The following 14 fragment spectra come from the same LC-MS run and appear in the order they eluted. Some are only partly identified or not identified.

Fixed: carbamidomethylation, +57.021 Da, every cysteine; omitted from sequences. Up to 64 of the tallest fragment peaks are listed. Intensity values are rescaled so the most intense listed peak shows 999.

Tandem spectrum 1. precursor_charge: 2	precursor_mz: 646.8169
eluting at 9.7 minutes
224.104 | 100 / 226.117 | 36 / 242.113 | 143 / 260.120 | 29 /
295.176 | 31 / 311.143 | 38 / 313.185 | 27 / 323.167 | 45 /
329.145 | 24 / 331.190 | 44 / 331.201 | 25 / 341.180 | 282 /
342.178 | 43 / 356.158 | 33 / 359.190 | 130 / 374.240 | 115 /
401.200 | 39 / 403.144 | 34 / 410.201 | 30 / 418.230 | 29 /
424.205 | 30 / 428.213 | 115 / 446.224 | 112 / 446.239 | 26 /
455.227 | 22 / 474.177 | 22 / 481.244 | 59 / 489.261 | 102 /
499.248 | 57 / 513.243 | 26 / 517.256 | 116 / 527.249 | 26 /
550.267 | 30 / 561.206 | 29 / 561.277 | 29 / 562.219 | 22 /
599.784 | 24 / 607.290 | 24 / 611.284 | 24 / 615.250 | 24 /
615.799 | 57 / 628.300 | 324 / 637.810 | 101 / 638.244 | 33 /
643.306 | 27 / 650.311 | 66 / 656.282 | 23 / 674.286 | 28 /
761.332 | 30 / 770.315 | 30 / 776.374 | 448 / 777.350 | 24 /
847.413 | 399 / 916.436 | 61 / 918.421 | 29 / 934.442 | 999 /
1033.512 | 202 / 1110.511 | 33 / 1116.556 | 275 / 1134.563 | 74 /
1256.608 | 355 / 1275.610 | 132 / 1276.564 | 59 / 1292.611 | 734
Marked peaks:
b3-H2O	242.11
b3	260.12
b4-H2O	341.18
b4	359.19
y3	374.24
int(ESAD)	403.14
a5	418.23
y8^2	424.21
b5-H2O	428.21
b5	446.22
y4	489.26
b6-H2O	499.25
b6	517.26
b7-H2O	628.30
parent-H2O^2	637.81
y7	776.37
y8	847.41
y9-H2O	916.44
y9	934.44
y10	1033.51
y11-H2O	1116.56
y11	1134.56
ID: GTTVSAESADLNK, 0.99
Chemical formula: C52H89N15O23
Intensity explained: 62%
Measured neutral mass: 1291.619 Da
Peptide ends: one end was not made by the enzyme

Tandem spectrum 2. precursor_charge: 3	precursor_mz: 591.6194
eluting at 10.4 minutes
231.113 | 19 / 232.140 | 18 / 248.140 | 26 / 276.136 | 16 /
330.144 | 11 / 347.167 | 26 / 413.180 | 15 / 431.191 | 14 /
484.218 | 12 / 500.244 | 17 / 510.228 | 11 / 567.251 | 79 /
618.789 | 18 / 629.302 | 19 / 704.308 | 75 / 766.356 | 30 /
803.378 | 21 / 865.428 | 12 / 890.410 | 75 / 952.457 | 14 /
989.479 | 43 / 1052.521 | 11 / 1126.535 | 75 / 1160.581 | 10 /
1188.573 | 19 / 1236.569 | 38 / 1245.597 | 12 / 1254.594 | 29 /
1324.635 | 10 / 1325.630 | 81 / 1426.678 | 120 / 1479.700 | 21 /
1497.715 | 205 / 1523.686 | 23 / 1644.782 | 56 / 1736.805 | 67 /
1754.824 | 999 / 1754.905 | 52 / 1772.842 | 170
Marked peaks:
y2	232.14
a2	248.14
b2	276.14
b3-NH3	330.14
b3	347.17
b4-NH3	431.19
y4	510.23
y5	567.25
y11-H2O^2	618.79
b6-H2O	629.30
y6	704.31
b7-H2O	766.36
y7	803.38
b8-H2O	865.43
y8	890.41
b9-H2O	952.46
y9	989.48
b10-NH3	1052.52
y10	1126.54
y11	1254.59
y12	1325.63
b13	1426.68
y14-H2O	1479.70
y14	1497.72
b14-H2O	1523.69
y15	1644.78
parent	1772.84
ID: QFATAQHVSVHGYN[+0.9840]GR, 0.95
Chemical formula: C77H113N25O24
Intensity explained: 51%
Measured neutral mass: 1771.836 Da

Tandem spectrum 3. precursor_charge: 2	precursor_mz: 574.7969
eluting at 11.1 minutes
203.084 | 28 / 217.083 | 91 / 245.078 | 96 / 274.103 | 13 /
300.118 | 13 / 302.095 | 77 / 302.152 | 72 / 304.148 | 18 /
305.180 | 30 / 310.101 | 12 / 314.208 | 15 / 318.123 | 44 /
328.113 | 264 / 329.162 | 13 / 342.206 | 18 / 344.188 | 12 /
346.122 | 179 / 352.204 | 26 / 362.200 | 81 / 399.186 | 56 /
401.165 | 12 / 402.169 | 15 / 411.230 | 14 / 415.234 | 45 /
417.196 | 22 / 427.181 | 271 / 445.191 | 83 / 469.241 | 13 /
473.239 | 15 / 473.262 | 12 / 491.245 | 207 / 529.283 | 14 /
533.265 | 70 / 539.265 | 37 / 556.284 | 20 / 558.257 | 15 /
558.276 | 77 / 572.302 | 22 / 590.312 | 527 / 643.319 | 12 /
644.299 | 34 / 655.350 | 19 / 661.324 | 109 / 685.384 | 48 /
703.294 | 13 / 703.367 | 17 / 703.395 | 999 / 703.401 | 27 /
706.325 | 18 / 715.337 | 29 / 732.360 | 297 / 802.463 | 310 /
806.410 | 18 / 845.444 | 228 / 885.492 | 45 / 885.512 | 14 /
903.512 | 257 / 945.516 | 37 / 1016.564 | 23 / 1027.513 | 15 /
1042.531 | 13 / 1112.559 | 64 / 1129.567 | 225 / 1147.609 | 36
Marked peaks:
a2	217.08
b2	245.08
int(EGS)	274.10
y3	305.18
int(TVI)	314.21
a3	318.12
b3-H2O	328.11
y4-H2O	344.19
b3	346.12
y7^2	352.20
y4	362.20
a4	417.20
b4-H2O	427.18
b4	445.19
y5-H2O	473.24
y5	491.25
b5	558.28
y6-H2O	572.30
y6	590.31
y7-H2O	685.38
y7	703.40
y8	802.46
y9-H2O	885.51
y9	903.51
ID: DETVIVEGSAK picked at isotope +1, 0.99
Chemical formula: C48H82N12O20
Intensity explained: 49%
Measured neutral mass: 1147.579 Da (M+1 peak)

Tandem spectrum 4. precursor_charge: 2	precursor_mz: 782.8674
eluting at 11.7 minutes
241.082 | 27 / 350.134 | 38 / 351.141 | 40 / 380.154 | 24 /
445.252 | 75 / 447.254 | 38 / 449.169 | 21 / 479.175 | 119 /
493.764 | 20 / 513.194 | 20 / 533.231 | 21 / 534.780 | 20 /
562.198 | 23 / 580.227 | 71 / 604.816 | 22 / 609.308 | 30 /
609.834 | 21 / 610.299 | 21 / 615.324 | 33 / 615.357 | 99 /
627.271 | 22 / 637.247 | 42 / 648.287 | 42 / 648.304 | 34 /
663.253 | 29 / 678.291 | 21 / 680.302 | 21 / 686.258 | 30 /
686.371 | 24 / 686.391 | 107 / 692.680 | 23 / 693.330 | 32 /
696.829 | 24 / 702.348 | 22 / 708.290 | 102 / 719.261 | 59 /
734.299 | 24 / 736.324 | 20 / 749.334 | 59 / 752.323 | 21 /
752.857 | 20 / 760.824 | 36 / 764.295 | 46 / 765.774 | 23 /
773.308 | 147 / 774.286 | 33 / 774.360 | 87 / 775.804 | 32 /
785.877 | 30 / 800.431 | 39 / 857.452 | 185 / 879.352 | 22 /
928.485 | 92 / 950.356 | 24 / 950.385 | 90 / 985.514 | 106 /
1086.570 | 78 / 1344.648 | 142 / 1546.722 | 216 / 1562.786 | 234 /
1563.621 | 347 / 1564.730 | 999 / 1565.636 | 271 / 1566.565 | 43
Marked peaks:
b3	350.13
y4	445.25
b4	479.18
y12-H2O^2	534.78
b5	580.23
y6	615.36
b6	637.25
y7	686.39
b7	708.29
parent-NH3^2	774.36
y8	800.43
y9	857.45
b9	879.35
y10	928.49
b10	950.39
y11	985.51
y12	1086.57
y14	1344.65
parent	1564.73
ID: GYEETGAGNAGLNVGR, 0.99
Chemical formula: C64H101N21O25
Intensity explained: 51%
Measured neutral mass: 1563.720 Da
Peptide ends: one end was not made by the enzyme

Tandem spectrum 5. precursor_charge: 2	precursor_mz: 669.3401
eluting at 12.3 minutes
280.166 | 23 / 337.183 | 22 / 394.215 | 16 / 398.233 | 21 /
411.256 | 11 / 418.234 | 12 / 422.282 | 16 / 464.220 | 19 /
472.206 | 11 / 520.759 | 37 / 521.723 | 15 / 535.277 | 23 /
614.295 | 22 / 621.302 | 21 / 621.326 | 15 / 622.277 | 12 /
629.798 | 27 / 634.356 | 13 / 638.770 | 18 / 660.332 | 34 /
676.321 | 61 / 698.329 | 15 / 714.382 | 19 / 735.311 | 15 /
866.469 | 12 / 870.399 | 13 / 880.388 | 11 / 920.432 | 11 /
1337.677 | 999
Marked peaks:
b3-H2O	280.17
b4	411.26
y4	418.23
y9^2	464.22
y10^2	520.76
parent-H2O^2	660.33
y6	676.32
y8	870.40
b9	920.43
parent	1337.68
ID: PSLLGGHEEGSVR, 0.90
Chemical formula: C56H92N18O20
Intensity explained: 79%
Measured neutral mass: 1336.666 Da
Peptide ends: one end was not made by the enzyme

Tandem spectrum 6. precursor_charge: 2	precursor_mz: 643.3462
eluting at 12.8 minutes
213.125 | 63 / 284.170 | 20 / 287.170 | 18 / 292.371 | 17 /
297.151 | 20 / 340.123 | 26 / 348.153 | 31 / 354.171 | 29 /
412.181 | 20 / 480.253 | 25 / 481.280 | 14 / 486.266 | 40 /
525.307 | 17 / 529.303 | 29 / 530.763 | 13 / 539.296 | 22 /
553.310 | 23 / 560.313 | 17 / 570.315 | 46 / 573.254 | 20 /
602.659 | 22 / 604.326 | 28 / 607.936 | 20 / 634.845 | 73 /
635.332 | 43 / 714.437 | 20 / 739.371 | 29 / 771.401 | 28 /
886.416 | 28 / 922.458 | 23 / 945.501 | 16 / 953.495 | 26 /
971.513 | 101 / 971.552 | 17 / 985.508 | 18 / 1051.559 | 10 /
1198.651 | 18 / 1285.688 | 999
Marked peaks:
b4-H2O	297.15
b5-H2O	354.17
y9^2	486.27
y4	529.30
b7	573.25
b9-H2O	739.37
b10	886.42
y9-H2O	953.50
y9	971.51
y12	1198.65
ID: SGGLGSNALEKPR, 0.80
Measured neutral mass: 1284.678 Da

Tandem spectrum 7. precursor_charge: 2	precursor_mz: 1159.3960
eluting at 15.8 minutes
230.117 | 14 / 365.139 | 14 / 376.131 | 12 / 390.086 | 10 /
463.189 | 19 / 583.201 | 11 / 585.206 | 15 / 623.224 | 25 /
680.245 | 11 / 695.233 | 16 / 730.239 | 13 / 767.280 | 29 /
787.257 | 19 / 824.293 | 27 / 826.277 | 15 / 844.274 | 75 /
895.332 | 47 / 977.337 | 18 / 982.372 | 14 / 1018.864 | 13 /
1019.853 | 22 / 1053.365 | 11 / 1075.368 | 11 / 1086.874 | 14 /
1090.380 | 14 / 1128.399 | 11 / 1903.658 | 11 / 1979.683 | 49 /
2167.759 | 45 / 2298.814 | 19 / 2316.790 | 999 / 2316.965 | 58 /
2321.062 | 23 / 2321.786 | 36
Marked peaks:
b4	463.19
y6	583.20
b5	623.22
b6	680.25
y7	730.24
b7	767.28
y8	787.26
b8	824.29
y9	844.27
b9	895.33
b10	982.37
b22^2	1018.86
b23-H2O^2	1075.37
b21	1979.68
b23	2167.76
parent	2316.79
ID: KSCSCGSGASDMGGMGGM[+15.9949]GGMGMM picked at isotope +1, 0.90
Chemical formula: C83H141N27O34S8
Intensity explained: 81%
Measured neutral mass: 2316.777 Da (M+1 peak)

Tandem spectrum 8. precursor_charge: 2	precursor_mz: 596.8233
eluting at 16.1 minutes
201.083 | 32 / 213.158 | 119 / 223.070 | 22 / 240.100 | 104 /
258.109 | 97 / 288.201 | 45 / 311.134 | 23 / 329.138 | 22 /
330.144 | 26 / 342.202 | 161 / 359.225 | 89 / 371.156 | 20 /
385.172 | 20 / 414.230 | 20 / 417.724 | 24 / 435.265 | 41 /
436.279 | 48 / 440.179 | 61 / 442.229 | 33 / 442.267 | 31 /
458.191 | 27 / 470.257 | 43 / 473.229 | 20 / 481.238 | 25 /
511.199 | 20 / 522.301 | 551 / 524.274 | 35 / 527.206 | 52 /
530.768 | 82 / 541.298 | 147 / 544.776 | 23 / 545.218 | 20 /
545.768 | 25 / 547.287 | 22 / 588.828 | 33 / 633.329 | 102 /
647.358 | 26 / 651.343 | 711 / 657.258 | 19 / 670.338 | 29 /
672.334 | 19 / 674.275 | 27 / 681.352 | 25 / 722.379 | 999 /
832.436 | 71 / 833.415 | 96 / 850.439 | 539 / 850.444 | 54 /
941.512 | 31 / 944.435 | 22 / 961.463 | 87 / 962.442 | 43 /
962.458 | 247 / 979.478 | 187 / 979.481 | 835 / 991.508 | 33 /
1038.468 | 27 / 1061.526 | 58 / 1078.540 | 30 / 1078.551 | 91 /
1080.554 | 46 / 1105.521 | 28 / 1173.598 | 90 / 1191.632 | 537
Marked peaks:
b2	213.16
int(EQ)	258.11
y2	288.20
b3	342.20
y3	435.27
a4	442.27
b4	470.26
y8-H2O^2	481.24
y4	522.30
b5-NH3	524.27
y9-H2O^2	530.77
b5	541.30
y5-H2O	633.33
y5	651.34
b6	670.34
y6	722.38
y7-H2O	832.44
y7-NH3	833.42
y7	850.44
y8-H2O	961.46
y8-NH3	962.46
y8	979.48
y9-NH3	1061.53
y9	1078.55
parent	1191.63
ID: LVEQAESFIR picked at isotope +1, 0.99
Chemical formula: C53H86N14O17
Intensity explained: 73%
Measured neutral mass: 1191.632 Da (M+1 peak)

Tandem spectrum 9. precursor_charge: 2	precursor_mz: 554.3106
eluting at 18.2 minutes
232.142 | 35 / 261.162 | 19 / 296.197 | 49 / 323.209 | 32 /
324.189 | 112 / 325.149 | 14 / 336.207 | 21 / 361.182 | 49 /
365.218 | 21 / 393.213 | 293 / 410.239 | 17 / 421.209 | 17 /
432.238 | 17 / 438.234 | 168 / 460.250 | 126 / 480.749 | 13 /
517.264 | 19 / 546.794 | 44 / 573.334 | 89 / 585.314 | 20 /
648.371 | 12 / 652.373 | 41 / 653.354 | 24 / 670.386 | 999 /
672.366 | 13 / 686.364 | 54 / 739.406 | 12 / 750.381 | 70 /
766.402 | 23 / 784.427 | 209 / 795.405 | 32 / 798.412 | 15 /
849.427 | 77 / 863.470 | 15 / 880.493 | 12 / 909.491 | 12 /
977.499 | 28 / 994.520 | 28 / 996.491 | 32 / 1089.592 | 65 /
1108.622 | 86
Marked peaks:
y2	232.14
a3	296.20
b3	324.19
int(N[-17.0265]LN)	325.15
y3	361.18
a4	410.24
b4-NH3	421.21
b4	438.23
y4	460.25
y5	573.33
b6	648.37
y6-H2O	652.37
y6-NH3	653.35
y6	670.39
y7	784.43
y8-NH3	880.49
y9-NH3	977.50
y9	994.52
ID: LN[-17.0265]LNPLVEGR, 0.60; or LNLN[-17.0265]PLVEGR, 0.05
The doubt is over which residue is modified.
Measured neutral mass: 1106.607 Da

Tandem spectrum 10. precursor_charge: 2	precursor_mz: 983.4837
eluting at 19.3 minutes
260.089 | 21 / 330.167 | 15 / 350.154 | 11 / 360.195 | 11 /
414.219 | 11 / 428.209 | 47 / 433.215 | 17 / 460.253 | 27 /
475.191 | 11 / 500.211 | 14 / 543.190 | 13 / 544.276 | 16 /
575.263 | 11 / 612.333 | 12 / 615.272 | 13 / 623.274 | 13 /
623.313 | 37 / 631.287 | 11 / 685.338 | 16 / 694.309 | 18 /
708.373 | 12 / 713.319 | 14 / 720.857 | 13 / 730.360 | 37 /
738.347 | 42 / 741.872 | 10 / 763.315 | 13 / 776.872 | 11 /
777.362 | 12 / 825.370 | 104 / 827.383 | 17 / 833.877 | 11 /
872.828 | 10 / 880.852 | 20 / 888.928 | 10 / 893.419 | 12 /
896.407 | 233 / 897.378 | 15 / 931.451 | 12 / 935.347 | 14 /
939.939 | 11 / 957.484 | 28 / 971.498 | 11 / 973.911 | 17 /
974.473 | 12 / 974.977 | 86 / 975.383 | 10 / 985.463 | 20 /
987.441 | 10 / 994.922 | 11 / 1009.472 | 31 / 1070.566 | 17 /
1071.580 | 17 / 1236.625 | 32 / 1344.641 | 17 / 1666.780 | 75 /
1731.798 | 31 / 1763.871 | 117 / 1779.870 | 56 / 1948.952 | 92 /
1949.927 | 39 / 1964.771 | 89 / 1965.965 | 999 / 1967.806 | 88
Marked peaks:
y4	460.25
y5	623.31
b6	631.29
b7-NH3	713.32
b7	730.36
y6	738.35
y14^2	776.87
y7	825.37
b8-NH3	827.38
y8	896.41
b9	957.48
parent-H2O^2	974.47
parent-NH3^2	974.98
b10	1070.57
y11	1236.63
y15	1666.78
b16	1763.87
y16	1779.87
parent	1965.97
ID: VSLNCGVNLIASDYTRPS, 0.99
Chemical formula: C83H136N24O29S
Intensity explained: 68%
Measured neutral mass: 1964.953 Da
Peptide ends: one end was not made by the enzyme

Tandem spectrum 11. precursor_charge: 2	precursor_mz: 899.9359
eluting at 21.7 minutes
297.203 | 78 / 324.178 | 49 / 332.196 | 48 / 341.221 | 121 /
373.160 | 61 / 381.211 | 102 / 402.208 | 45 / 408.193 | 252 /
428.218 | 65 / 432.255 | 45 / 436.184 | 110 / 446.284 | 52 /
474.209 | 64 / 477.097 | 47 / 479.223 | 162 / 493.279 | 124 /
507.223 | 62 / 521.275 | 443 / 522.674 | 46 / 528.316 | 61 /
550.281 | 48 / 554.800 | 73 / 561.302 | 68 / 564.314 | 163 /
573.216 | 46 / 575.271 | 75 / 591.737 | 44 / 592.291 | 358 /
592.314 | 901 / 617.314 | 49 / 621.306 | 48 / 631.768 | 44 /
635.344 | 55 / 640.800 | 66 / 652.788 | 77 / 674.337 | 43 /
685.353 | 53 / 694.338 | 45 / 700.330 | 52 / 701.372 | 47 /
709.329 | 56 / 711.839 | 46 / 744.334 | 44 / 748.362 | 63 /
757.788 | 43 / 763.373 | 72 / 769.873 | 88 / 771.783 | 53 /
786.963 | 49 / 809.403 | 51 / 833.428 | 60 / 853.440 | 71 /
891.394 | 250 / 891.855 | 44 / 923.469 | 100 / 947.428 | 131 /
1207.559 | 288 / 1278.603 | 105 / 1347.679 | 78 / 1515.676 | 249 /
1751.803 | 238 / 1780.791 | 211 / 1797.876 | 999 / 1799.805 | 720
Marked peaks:
y3	381.21
b3	408.19
a4	493.28
b4	521.28
b5	592.31
b8	923.47
y11	1207.56
y12	1278.60
ID: IMYLAPYAPDAPDFSK, 0.70
Measured neutral mass: 1797.857 Da

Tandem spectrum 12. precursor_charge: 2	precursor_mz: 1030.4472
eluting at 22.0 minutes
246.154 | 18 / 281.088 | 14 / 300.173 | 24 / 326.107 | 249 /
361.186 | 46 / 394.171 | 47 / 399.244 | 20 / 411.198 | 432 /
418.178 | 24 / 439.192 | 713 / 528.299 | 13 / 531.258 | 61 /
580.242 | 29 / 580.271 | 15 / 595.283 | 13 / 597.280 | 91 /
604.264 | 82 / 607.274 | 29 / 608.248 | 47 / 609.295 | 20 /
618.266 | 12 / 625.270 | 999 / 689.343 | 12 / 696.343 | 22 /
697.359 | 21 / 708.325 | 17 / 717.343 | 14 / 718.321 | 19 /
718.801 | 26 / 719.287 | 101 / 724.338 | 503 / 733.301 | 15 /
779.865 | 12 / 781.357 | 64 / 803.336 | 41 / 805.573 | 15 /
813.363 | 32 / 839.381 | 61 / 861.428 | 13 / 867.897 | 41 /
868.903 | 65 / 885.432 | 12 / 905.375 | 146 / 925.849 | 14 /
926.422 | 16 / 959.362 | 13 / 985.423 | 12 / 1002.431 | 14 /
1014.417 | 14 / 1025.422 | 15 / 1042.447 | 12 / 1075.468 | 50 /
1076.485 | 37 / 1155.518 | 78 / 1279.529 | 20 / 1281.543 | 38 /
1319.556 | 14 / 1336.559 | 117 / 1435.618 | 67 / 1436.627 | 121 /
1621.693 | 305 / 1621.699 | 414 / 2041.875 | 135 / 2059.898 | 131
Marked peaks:
y2	246.15
b4	326.11
y3	361.19
a5	411.20
b5	439.19
y5	604.26
b6-NH3	608.25
b6	625.27
a7	696.34
y13^2	718.32
y6	719.29
b7	724.34
b8	781.36
y15^2	867.90
y7	905.38
b10	985.42
b11-NH3	1025.42
b11	1042.45
y9	1075.47
b12	1155.52
y11	1279.53
y12	1336.56
y13	1435.62
y14	1621.70
ID: GN[-17.0265]GNIWVGGM[+15.9949]GIWDDQDAR, 0.35; or GNGN[-17.0265]IWVGGM[+15.9949]GIWDDQDAR, 0.35
The doubt is over which residue is modified.
Measured neutral mass: 2058.880 Da

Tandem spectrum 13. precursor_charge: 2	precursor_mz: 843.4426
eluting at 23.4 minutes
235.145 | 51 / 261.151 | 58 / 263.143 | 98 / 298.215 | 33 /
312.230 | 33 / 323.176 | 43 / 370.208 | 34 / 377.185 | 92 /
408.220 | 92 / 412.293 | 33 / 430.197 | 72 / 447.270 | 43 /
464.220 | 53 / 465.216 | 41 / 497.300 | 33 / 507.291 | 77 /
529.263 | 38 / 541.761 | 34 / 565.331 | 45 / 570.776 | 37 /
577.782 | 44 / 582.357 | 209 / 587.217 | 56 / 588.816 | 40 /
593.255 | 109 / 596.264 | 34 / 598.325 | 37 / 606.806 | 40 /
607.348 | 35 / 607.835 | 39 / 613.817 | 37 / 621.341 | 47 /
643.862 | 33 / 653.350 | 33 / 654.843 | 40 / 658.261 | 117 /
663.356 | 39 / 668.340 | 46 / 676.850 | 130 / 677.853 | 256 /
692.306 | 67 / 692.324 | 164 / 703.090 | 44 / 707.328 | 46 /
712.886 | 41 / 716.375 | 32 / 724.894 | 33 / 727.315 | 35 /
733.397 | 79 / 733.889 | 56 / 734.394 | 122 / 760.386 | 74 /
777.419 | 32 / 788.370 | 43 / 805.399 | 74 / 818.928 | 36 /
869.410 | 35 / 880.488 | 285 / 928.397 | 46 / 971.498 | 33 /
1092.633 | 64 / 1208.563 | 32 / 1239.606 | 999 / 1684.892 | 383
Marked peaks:
a2	235.15
y2	261.15
b2	263.14
b3	377.19
y3	408.22
b4	464.22
y8^2	497.30
y4	507.29
b5	593.26
b6	692.32
b7-NH3	788.37
b7	805.40
y7	880.49
y9	1092.63
parent	1684.89
ID: YVNSEVIPYLVFNK picked at isotope +1, 0.90
Chemical formula: C81H121N17O22
Intensity explained: 32%
Measured neutral mass: 1684.871 Da (M+1 peak)

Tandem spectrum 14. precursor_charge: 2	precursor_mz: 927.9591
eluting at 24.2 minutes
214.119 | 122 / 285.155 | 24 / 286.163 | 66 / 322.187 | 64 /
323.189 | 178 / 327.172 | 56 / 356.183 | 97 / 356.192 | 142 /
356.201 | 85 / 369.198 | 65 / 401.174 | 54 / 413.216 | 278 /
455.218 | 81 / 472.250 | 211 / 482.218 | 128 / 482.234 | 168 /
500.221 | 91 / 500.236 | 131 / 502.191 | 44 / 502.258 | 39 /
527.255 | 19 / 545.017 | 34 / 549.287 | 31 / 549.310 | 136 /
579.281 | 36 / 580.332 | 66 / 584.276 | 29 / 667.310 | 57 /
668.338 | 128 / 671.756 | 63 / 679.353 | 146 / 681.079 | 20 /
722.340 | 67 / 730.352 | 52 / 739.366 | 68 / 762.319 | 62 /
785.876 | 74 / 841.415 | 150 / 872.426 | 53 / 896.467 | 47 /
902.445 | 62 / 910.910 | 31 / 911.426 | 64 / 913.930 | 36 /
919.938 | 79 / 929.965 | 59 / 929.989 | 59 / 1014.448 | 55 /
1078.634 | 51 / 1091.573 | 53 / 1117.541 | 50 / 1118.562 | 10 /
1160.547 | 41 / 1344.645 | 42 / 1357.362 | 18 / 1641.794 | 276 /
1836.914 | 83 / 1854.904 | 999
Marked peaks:
b2	214.12
b3	285.16
y2	322.19
b4	356.19
b5	413.22
b6-H2O	482.23
y4	549.31
b7-H2O	579.28
b8	668.34
b9-NH3	722.34
b9	739.37
y14^2	785.88
y6	841.42
b12-NH3	1160.55
y15	1641.79
parent	1854.90
ID: NVAAGSPAAQFYENLFR, 0.99
Chemical formula: C84H123N23O25
Intensity explained: 50%
Measured neutral mass: 1853.904 Da
Peptide ends: one end was not made by the enzyme

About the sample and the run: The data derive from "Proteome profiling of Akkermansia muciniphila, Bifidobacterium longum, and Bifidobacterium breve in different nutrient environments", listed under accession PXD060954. This one is from Akkermansia muciniphila ATCC BAA-835. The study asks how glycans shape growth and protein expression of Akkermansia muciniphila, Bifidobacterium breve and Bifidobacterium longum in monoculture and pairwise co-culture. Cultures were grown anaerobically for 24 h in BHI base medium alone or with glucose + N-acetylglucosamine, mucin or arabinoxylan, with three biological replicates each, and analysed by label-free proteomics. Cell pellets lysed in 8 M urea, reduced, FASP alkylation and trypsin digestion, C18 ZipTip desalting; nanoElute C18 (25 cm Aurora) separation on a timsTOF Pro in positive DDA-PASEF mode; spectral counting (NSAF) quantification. Recorded for this sample: strain: ATCC BAA-835; treatment: monoculture; medium: BHI base medium; material: cell pellet; time: 24 h. The peptides result from digestion with trypsin. These spectra were measured on timsTOF Pro.